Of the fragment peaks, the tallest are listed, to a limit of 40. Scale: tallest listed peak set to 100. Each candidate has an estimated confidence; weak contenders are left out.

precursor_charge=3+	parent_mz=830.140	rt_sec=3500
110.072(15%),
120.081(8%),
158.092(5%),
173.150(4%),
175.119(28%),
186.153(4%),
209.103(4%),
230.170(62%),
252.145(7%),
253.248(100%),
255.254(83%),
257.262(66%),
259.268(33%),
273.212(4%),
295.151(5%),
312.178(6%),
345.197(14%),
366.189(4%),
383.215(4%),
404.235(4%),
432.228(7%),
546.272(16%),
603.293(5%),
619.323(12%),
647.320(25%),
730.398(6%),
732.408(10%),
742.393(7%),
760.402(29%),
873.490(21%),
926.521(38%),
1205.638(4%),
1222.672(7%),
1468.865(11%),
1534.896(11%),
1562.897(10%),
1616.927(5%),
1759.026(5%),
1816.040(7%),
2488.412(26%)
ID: [TMT6plex]-DSNTLLFGQK[TMT6plex]PVTVFAHR
Probability: 99%
Theoretical neutral mass: 2487.4004 Da; Share of listed intensity explained: 54%; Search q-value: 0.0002; Observed mass: 2487.398 Da
Explained peaks: 110.072: H immonium | 120.081: F immonium | 158.092: y1-NH3 | 175.119: y1 | 230.170: tag ion | 295.151: y2-NH3 | 312.178: y2 | 345.197: b1 | 366.189: y3-NH3 | 383.215: y3 | 404.235: a2 | 432.228: b2 | 546.272: b3 | 619.323: a4 | 647.320: b4 | 730.398: y6 | 732.408: a5 | 742.393: b5-H2O | 760.402: b5 | 873.490: b6 | 926.521: y8 | 1205.638: b9 | 1468.865: y11 | 1534.896: a10 | 1562.897: b10 | 1759.026: b12 | 2488.412: prec

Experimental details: Species of origin: Lathyrus oleraceus subsp. oleraceus. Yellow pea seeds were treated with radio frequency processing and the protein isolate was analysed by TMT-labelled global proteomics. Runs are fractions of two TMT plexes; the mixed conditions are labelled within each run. Sample conditions: material: seed protein isolate. Peptides were generated by digestion with trypsin. Acquisition was done on Q Exactive.